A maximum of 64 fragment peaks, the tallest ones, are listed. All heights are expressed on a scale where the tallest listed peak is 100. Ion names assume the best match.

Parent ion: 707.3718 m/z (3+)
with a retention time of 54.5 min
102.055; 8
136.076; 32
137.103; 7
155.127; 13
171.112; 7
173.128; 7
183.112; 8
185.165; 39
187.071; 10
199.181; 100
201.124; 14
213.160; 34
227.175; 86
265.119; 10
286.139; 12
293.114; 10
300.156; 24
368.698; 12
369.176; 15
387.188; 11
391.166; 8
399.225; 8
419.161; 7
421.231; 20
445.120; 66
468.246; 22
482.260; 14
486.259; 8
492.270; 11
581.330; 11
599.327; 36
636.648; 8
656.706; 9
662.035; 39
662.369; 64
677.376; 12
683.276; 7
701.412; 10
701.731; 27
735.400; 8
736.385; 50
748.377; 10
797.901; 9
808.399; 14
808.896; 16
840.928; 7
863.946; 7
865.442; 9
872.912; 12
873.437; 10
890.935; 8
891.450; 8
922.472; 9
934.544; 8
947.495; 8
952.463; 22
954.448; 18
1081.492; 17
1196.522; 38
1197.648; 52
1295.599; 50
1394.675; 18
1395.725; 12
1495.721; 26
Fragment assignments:
y1 155.127
y3 421.231
y4 492.270
y6 736.385
y6²⁺ 368.698
y7 865.442
y8 952.463
y9 1081.492
y10 1196.522
y11 1295.599
y12 1394.675
y13 1495.721
y14²⁺ 797.901
y16²⁺ 890.935
b2 227.175
a2 199.181
int GEV 286.139
int IGE 300.156
int GEVT 387.188
int IGEV 399.225
immonium E 102.055
Matches:
* ILIGEVTVVDESEPFAHEK[+8.0142] | 0.99
PTMs: a heavy SILAC label on K19; Molecular formula: C89[13C]6H150N20[15N]2O32; Calculated mass: 2119.0928 Da; Mass error: +0.3 ppm; Share of listed intensity explained: 43%; Backbone bonds with an ion: 14 of 18; Protein match: Bifunctional aldehyde-alcohol dehydrogenase AdhE (adhE, P0A9Q8); Species: Escherichia coli; Observed mass: 2119.094 Da; Order not shown by the fragments: G4-E5, P14-F15, H17-E18

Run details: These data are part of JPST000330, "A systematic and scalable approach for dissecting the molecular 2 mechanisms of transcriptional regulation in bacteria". The sample is from Escherichia coli. The digest was prepared with trypsin. Peptides were fragmented with HCD and the spectra were recorded on LTQ Orbitrap Elite.